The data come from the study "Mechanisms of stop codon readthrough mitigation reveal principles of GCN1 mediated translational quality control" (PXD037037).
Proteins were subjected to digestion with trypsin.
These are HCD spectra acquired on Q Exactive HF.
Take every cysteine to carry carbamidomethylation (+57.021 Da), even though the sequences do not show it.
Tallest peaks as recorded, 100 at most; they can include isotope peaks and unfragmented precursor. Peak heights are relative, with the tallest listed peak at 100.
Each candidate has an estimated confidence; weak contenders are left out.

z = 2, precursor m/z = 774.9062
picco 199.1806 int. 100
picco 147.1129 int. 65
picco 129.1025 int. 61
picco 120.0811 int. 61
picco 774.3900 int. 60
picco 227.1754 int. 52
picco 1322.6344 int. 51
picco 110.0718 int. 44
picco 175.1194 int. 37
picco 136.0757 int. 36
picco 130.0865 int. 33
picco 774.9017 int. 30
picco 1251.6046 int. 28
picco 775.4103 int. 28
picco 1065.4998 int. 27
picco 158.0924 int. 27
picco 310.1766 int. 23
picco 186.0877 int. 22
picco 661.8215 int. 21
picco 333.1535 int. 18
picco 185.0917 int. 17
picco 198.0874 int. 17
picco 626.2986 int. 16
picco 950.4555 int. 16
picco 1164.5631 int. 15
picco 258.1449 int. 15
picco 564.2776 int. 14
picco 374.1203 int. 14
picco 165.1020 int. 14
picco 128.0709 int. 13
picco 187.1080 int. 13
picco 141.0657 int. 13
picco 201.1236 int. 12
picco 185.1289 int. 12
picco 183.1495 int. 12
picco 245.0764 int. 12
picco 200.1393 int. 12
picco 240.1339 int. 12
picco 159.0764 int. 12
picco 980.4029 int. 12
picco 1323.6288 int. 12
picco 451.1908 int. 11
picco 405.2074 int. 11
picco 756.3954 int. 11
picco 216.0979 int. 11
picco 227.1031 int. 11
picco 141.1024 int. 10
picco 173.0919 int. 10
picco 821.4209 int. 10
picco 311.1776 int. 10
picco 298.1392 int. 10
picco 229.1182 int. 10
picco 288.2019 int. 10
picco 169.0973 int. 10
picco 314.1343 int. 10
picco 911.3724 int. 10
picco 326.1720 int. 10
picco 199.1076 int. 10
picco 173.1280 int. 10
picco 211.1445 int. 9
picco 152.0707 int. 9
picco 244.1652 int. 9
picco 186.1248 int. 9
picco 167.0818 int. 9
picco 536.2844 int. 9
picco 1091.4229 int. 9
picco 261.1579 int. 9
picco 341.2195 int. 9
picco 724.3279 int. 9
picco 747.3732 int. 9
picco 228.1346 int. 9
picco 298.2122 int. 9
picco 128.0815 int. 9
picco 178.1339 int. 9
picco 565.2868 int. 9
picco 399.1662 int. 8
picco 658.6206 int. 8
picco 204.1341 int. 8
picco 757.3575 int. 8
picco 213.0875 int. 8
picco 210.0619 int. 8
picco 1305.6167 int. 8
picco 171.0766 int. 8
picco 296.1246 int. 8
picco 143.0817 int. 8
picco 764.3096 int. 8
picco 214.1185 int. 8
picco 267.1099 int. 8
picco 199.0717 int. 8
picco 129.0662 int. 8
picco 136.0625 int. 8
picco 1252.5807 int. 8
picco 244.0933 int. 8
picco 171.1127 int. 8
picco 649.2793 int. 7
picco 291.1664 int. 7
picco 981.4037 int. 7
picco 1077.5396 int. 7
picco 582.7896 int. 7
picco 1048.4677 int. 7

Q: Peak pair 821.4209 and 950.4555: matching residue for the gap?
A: It works out to 129.0346, which fits glutamate (E) (residue mass 129.0426).

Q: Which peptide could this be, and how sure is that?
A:
1) LIASVDEFRNEQK 99%

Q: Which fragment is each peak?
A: y1 147.1129 | y6 821.4209 | y7 950.4555 | y8 1065.4998 | y9 1164.5631 | y9++ 582.7896 | y10 1251.6046 | y10++ 626.2986 | y11 1322.6344 | y11++ 661.8215 | b2 227.1754 | b3 298.2122 | y1-H2O 129.1025 | y1-NH3 130.0865 | y2-NH3 258.1449 | y8-NH3 1048.4677 | y11-NH3 1305.6167 | a2 199.1806 | precursor++ 774.9017 | F immonium 120.0811 | precursor++ isotope 775.4103 | y11 isotope 1323.6288